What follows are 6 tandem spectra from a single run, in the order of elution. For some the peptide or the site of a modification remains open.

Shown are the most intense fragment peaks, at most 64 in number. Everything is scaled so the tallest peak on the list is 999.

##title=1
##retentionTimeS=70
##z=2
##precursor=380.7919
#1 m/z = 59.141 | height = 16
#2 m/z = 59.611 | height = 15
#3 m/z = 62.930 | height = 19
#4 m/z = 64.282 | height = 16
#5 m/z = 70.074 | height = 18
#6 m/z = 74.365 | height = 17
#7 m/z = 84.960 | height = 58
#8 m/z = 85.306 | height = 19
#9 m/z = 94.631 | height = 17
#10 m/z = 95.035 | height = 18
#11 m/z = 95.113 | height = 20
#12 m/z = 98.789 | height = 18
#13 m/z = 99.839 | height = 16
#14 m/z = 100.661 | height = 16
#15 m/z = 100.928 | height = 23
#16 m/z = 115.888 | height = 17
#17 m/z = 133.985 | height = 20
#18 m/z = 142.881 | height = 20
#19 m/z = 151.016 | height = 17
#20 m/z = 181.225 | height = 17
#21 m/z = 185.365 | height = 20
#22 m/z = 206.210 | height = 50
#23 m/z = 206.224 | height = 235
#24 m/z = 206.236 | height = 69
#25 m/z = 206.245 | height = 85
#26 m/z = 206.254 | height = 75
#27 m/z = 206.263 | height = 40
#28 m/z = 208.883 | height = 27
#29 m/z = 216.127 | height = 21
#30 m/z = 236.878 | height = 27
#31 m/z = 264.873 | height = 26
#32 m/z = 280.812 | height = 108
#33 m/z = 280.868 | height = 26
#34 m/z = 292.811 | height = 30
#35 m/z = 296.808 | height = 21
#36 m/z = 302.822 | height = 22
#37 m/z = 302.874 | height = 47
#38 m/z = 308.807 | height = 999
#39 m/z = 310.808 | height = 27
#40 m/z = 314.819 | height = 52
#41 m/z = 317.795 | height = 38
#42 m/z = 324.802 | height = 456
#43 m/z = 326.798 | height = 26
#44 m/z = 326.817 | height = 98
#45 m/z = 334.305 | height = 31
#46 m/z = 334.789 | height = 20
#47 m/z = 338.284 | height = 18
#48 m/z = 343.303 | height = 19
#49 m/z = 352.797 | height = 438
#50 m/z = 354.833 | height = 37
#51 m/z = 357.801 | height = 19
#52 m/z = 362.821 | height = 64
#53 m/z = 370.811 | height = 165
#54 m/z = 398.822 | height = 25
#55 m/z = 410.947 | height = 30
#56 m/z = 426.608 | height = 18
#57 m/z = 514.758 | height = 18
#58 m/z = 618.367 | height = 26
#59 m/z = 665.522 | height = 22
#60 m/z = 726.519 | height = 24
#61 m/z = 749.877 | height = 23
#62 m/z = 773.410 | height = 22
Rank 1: not identified

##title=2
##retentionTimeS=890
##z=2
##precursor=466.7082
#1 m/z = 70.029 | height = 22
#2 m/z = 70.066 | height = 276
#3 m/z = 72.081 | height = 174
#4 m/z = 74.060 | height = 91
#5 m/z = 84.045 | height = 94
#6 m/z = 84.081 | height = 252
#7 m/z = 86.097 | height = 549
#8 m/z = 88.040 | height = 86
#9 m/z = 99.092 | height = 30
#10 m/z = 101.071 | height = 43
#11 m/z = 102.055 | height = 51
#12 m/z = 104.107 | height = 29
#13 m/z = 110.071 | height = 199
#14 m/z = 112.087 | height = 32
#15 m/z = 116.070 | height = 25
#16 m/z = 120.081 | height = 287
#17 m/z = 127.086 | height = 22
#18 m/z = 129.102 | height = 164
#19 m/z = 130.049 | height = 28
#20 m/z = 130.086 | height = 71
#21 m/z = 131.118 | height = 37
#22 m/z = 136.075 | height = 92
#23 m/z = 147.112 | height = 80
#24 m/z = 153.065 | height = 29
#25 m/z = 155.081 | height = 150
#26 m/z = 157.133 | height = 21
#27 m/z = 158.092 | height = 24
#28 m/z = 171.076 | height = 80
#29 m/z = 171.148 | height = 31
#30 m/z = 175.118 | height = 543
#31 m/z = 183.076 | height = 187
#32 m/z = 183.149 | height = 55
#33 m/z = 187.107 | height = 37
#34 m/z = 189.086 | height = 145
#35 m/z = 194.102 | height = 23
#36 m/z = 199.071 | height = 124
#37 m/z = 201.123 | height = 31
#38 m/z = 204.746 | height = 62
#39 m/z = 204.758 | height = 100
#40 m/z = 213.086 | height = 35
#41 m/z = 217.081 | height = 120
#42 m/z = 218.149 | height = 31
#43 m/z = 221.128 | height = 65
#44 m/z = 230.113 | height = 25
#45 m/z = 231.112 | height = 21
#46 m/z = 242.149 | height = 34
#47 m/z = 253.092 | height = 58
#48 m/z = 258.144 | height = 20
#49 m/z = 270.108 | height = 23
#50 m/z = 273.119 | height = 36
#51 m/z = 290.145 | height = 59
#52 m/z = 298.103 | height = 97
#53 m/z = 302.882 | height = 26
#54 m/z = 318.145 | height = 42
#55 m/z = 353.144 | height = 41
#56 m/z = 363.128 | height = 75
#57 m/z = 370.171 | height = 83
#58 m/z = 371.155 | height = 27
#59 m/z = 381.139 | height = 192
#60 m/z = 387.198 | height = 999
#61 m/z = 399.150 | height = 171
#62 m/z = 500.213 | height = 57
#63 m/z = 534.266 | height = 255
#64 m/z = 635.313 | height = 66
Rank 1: (-17.03)-QADTFPDR - 0.99
Precursor error: -1.8 ppm; Stretches of unproven order: Q1-A2
Peak identities: 70.066 -> imm P; 74.060 -> imm T; 84.045 -> a1; 88.040 -> imm D; 101.071 -> imm Q; 112.087 -> imm R-NH3; 120.081 -> imm F; 155.081 -> a2; 158.092 -> y1-NH3; 175.118 -> y1; 183.076 -> b2; 189.086 -> internal DT-CO; 199.071 -> internal DT-H2O; 213.086 -> internal PD; 217.081 -> internal DT; 270.108 -> a3; 273.119 -> y2-NH3; 290.145 -> y2; 298.103 -> b3; 370.171 -> y3-NH3; 371.155 -> a4; 381.139 -> b4-H2O; 387.198 -> y3; 399.150 -> b4; 534.266 -> y4; 635.313 -> y5

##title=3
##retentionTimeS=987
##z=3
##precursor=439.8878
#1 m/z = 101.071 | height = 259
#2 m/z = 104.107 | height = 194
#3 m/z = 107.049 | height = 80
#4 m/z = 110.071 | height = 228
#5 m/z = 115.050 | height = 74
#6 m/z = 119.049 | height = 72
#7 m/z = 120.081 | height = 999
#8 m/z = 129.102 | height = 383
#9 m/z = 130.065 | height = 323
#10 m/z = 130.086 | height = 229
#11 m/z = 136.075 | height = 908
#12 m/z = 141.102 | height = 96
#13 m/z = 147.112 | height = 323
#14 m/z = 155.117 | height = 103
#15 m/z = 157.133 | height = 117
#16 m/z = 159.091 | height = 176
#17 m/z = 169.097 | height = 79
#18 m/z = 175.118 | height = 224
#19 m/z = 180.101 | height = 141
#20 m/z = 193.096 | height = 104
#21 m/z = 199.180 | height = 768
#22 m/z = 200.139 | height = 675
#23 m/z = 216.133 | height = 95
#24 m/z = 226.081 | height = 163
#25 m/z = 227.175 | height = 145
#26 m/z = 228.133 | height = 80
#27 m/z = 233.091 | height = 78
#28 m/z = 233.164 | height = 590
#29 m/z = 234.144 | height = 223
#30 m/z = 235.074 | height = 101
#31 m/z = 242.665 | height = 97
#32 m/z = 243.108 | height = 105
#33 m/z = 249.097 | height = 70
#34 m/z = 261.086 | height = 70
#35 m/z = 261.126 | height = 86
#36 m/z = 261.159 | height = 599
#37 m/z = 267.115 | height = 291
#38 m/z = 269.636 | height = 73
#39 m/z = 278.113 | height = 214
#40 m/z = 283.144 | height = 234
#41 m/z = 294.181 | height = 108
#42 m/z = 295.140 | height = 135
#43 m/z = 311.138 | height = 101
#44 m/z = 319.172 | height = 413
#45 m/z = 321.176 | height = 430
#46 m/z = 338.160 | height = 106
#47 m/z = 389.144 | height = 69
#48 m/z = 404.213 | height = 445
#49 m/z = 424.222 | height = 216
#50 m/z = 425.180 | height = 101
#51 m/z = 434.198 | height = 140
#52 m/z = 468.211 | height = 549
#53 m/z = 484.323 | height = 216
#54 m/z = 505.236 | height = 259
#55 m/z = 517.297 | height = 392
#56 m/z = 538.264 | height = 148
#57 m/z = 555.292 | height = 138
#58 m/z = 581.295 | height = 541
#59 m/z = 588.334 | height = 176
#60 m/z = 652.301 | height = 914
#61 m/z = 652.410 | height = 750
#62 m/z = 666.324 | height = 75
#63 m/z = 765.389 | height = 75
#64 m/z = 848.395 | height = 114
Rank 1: IFYNQAIM(+15.99)SSK - 0.99
Precursor error: -1.4 ppm; Stretches of unproven order: I1-F2
Peak identities: 101.071 -> imm Q; 120.081 -> imm F; 129.102 -> y1-H2O; 130.086 -> y1-NH3; 136.075 -> imm Y; 147.112 -> y1; 216.133 -> y2-H2O; 233.164 -> a2; 234.144 -> y2; 261.159 -> b2; 321.176 -> y3; 404.213 -> y4-CH4SO; 424.222 -> b3; 425.180 -> internal FYN; 468.211 -> y4; 517.297 -> y5-CH4SO; 538.264 -> b4; 581.295 -> y5; 588.334 -> y6-CH4SO; 666.324 -> b5

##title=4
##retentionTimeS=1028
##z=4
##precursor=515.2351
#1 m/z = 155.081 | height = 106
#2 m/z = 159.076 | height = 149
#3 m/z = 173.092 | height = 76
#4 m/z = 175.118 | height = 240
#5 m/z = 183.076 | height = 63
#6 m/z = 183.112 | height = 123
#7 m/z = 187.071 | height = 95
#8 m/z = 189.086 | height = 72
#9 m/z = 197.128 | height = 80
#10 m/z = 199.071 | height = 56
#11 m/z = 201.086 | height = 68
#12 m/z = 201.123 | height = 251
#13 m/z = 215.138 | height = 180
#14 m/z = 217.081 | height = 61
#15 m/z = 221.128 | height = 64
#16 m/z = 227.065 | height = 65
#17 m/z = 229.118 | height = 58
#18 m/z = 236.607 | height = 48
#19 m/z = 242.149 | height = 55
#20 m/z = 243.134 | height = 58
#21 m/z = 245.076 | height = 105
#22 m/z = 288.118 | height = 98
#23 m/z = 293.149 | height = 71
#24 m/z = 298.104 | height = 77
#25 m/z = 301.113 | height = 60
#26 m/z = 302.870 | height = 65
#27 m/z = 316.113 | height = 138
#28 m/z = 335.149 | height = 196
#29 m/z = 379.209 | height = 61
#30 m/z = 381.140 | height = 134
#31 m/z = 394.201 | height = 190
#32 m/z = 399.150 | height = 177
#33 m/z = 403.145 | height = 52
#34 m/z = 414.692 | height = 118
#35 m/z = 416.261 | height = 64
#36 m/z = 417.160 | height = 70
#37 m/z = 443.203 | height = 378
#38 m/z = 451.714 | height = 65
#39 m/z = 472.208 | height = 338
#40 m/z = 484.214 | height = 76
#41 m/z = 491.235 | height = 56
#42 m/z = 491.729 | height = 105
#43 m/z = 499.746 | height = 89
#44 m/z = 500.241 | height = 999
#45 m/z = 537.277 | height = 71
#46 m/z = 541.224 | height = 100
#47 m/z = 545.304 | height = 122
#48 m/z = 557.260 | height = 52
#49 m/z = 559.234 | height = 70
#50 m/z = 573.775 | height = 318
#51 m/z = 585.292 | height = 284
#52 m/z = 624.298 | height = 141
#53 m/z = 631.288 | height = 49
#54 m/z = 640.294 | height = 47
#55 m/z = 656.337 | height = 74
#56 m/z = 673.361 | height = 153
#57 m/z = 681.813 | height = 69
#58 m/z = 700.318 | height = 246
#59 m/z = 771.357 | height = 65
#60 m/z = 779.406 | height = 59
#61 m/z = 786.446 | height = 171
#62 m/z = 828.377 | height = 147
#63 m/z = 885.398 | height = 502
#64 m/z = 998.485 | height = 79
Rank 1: AATGEEVSAEDLGGADLHC(+57.02)R - 0.99
Precursor error: -0.3 ppm; Stretches of unproven order: A1-E6, V7-E10
Peak identities: 175.118 -> y1; 236.607 -> y3^2; 288.118 -> internal TGE; 293.149 -> y4^2; 298.104 -> internal GEE-H2O; 301.113 -> internal GGAD; 316.113 -> internal GEE; 335.149 -> y2; 403.145 -> internal SAED; 414.692 -> y7^2; 417.160 -> internal TGEE; 443.203 -> y8^2; 472.208 -> y3; 491.235 -> y9-NH3^2; 499.746 -> y9^2; 541.224 -> b6-H2O; 557.260 -> y10^2; 559.234 -> b6; 585.292 -> y4; 640.294 -> b7-H2O; 700.318 -> y5; 771.357 -> y6; 828.377 -> y7; 885.398 -> y8; 998.485 -> y9

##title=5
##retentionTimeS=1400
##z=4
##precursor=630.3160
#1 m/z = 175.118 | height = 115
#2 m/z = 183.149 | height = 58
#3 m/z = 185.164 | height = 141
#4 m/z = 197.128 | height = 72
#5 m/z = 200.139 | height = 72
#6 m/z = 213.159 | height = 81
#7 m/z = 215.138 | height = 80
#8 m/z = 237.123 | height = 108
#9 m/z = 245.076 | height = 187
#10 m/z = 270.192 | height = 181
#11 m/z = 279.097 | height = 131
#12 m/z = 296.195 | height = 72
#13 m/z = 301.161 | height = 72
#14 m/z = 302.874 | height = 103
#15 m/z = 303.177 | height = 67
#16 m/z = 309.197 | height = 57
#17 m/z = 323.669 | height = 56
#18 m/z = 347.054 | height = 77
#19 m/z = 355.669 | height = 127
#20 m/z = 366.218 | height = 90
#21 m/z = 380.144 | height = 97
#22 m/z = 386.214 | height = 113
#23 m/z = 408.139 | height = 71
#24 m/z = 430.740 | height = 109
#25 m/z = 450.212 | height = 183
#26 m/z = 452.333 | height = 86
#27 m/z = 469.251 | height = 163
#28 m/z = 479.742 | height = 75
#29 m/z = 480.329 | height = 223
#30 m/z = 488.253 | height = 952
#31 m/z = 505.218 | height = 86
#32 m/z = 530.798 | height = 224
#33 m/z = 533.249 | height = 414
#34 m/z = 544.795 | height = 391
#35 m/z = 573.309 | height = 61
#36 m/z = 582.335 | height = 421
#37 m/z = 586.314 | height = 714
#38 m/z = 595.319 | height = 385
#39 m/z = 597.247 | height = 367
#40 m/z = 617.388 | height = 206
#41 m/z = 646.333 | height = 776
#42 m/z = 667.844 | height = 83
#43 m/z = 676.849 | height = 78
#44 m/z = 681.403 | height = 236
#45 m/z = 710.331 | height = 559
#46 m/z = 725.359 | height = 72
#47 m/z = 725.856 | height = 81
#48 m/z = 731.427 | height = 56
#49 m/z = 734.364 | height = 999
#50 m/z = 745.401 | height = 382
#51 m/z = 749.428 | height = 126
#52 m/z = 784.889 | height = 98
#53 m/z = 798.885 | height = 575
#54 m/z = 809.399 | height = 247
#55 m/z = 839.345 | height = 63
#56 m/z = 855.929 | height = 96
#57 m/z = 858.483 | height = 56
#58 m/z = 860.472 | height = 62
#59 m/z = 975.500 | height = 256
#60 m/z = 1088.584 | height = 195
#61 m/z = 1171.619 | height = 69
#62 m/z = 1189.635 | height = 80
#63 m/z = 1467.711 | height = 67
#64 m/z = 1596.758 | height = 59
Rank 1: RIPIHNEDITYDELVLM(+15.99)M(+15.99)QR - 0.99
Precursor error: -0.3 ppm; Stretches of unproven order: R1-I2, P3-I4
Peak identities: 175.118 -> y1; 185.164 -> internal LV-CO; 197.128 -> internal IT-H2O; 213.159 -> internal LV; 215.138 -> internal IT; 245.076 -> internal ED; 270.192 -> b2; 279.097 -> internal YD; 303.177 -> y2; 309.197 -> b5^2; 323.669 -> y5-CH4SO^2; 355.669 -> y5^2; 366.218 -> b6^2; 380.144 -> internal TYD; 386.214 -> y3-CH4SO; 408.139 -> internal YDE; 430.740 -> b7^2; 450.212 -> y3; 452.333 -> a4; 479.742 -> b8-NH3^2; 480.329 -> b4; 488.253 -> b8^2; 533.249 -> y4-CH4SO; 544.795 -> b9^2; 586.314 -> b10-H2O^2; 595.319 -> b10^2; 597.247 -> y4; 617.388 -> b5; 646.333 -> y5-CH4SO; 667.844 -> b11-H2O^2; 676.849 -> b11^2; 710.331 -> y5; 725.359 -> b12-H2O^2; 725.856 -> b12-NH3^2; 731.427 -> b6; 734.364 -> b12^2; 745.401 -> y6-CH4SO; 798.885 -> b13^2; 809.399 -> y6; 858.483 -> y7-CH4SO; 860.472 -> b7; 975.500 -> b8; 1088.584 -> b9; 1171.619 -> b10-H2O; 1189.635 -> b10; 1467.711 -> b12; 1596.758 -> b13

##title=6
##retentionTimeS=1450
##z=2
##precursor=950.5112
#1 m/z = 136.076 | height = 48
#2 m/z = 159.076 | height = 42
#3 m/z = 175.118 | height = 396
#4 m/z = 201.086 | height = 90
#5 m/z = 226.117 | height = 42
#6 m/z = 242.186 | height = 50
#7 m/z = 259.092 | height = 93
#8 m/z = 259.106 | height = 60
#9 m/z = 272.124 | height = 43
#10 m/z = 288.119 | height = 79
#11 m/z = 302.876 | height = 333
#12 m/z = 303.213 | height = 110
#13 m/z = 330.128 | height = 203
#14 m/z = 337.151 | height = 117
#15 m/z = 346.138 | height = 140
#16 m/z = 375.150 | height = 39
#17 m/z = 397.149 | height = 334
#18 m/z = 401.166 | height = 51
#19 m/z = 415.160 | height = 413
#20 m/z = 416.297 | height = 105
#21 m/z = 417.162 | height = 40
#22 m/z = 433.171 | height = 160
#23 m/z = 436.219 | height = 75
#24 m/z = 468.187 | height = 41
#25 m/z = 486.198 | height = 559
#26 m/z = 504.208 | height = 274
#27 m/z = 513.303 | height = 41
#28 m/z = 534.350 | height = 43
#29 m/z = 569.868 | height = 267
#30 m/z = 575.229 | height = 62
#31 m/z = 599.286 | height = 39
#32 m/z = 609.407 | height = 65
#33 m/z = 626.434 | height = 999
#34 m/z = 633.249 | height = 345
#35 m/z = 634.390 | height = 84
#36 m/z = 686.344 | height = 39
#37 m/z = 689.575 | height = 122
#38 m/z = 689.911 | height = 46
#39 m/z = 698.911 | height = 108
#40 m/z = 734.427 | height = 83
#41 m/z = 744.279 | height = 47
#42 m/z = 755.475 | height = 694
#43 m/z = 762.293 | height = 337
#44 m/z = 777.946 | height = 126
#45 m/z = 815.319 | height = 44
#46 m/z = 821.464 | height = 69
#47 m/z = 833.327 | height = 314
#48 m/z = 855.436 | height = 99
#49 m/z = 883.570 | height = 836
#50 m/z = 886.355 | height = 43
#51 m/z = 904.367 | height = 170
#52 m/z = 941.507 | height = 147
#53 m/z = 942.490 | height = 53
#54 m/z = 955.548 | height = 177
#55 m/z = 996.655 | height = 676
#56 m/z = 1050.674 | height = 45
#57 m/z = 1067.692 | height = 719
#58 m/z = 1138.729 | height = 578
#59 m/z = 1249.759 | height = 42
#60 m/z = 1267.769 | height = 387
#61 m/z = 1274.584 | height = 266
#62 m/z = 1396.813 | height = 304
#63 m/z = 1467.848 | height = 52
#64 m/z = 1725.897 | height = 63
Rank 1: (-17.03)-QFSSAEEAALKEPIIKR - 0.99
Precursor error: -1.2 ppm; Stretches of unproven order: Q1-F2, P13-I14
Peak identities: 159.076 -> internal SA; 175.118 -> y1; 201.086 -> internal AE; 242.186 -> internal LK; 259.092 -> internal EE; 259.106 -> b2; 272.124 -> internal EAA; 288.119 -> internal SAE; 303.213 -> y2; 330.128 -> internal AEE; 346.138 -> b3; 375.150 -> internal SSAE; 401.166 -> internal AEEA; 415.160 -> b4-H2O; 416.297 -> y3; 417.162 -> internal SAEE; 433.171 -> b4; 486.198 -> b5-H2O; 504.208 -> b5; 534.350 -> y9^2; 569.868 -> y10^2; 609.407 -> y5-NH3; 626.434 -> y5; 633.249 -> b6; 634.390 -> y11^2; 689.911 -> y12-H2O^2; 698.911 -> y12^2; 734.427 -> y13^2; 744.279 -> b7-H2O; 755.475 -> y6; 762.293 -> b7; 777.946 -> y14^2; 815.319 -> b8-H2O; 821.464 -> y15^2; 833.327 -> b8; 883.570 -> y7; 886.355 -> b9-H2O; 904.367 -> b9; 941.507 -> precursor-H2O^2; 996.655 -> y8; 1050.674 -> y9-NH3; 1067.692 -> y9; 1138.729 -> y10; 1249.759 -> y11-H2O; 1267.769 -> y11; 1274.584 -> b12; 1396.813 -> y12; 1467.848 -> y13; 1725.897 -> b16

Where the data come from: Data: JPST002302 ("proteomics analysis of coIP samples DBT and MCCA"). This one is from Mus musculus. Sample conditions: treatment: anti-MCCA antibody pull-down. The proteins had been digested by trypsin. The measurements used Q Exactive as the mass spectrometer and HCD for fragmentation.